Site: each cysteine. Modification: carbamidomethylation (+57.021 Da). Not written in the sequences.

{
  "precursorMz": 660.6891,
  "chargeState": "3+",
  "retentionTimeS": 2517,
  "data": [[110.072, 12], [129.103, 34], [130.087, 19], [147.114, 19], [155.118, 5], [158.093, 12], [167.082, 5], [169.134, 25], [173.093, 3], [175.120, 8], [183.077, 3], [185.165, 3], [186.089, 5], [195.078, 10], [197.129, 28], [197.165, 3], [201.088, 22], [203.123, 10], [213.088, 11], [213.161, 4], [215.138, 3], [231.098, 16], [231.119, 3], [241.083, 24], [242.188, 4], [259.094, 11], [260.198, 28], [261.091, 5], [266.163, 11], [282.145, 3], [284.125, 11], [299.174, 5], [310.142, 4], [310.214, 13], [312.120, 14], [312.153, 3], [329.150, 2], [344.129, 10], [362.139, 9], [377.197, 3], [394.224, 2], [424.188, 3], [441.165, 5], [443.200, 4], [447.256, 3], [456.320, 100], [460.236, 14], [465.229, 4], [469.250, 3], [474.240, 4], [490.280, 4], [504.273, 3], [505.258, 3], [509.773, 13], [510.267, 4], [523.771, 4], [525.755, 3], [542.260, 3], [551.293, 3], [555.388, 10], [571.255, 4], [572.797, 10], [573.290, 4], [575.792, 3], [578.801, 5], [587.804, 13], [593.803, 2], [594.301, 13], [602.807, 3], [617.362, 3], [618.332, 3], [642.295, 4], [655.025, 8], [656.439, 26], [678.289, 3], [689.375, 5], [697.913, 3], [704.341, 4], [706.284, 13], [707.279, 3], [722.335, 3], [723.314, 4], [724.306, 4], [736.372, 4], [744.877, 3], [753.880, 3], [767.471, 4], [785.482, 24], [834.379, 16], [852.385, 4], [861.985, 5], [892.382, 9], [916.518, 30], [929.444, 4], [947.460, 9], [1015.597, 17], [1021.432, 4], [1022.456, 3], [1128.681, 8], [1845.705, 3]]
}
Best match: EEAEQHKIVMETVPVLK (0.99)
Mods: none | Calculated mass: 1979.0398 Da | Precursor mass error: +2.9 ppm | From protein: NF-kappa-B essential modulator (IKBKG, Q9Y6K9) | Location: 286-302 | Taxon: Homo sapiens
Peak identities: y1 = 147.114, y2 = 260.198, y4 = 456.320, y5 = 555.388, y6 = 656.439, y7 = 785.482, y8 = 916.518, y9 = 1015.597, y10 = 1128.681, b2 = 259.094, b7 = 852.385, y1-H2O = 129.103, y1-NH3 = 130.087, y2-H2O = 242.188, y7-H2O = 767.471, b2-H2O = 241.083, b3-H2O = 312.120, b4-H2O = 441.165, b6-H2O = 706.284, b7-H2O = 834.379, b8-H2O = 947.460, b8-H2O 2+ = 474.240, b9-H2O 2+ = 523.771, b12-H2O 2+ = 704.341, b13-H2O 2+ = 753.880, a2 = 231.098, internal-VP-CO = 169.134, internal-EA-CO = 173.093, internal-EA-H2O = 183.077, internal-IV-CO = 185.165, internal-VP = 197.129, internal-EA = 201.088, internal-VM-CO = 203.123, internal-IV = 213.161, internal-VM = 231.119, internal-ME = 261.091, internal-HK = 266.163, internal-PVL = 310.214, internal-AEQ = 329.150, internal-MET-H2O = 344.129, internal-MET = 362.139, internal-QHK = 394.224, imm(H) = 110.072

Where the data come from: Species sampled: Homo sapiens. Protein cleavage by trypsin. The experiment used HCD for fragmentation.